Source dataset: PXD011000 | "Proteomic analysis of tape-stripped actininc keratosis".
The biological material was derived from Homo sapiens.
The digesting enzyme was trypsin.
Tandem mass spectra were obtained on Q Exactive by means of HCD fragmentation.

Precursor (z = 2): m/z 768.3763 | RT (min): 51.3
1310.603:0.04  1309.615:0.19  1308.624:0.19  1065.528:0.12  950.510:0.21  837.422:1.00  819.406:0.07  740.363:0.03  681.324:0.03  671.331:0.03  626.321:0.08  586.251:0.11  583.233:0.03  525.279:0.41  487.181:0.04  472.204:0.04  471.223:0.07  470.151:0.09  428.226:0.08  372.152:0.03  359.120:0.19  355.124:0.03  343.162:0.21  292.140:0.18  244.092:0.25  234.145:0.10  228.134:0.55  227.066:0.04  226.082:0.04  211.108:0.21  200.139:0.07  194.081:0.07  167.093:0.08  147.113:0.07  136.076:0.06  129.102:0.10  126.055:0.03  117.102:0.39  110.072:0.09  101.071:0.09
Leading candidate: VQDQDLPNTPH[+57.0215]SK
Estimated confidence: 90%
Calculated monoisotopic mass: 1534.7376 Da
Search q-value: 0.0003
Source protein: Desmocollin-1 (DSC1, Q08554)
Residues: 377-389
Protein's organism: Homo sapiens
Order not shown by the fragments: V1-Q2
Explained peaks: Q immonium 101.071, H immonium 110.072, y1-H2O+ 129.102, y1+ 147.113, a2+ 200.139, b2-NH3+ 211.108, b2+ 228.134, y2+ 234.145, int. QD 244.092, int. PH[+57.0215] 292.140, b3+ 343.162, int. DQD 359.120, int. QDQ 372.152, y3+ 428.226, b4+ 471.223, int. DQDL 472.204, int. QDQD 487.181, y4+ 525.279, b5+ 586.251, y5+ 626.321, b6-H2O+ 681.324, y6+ 740.363, y7-H2O+ 819.406, y7+ 837.422, y8+ 950.510, y9+ 1065.528, y11+ 1308.624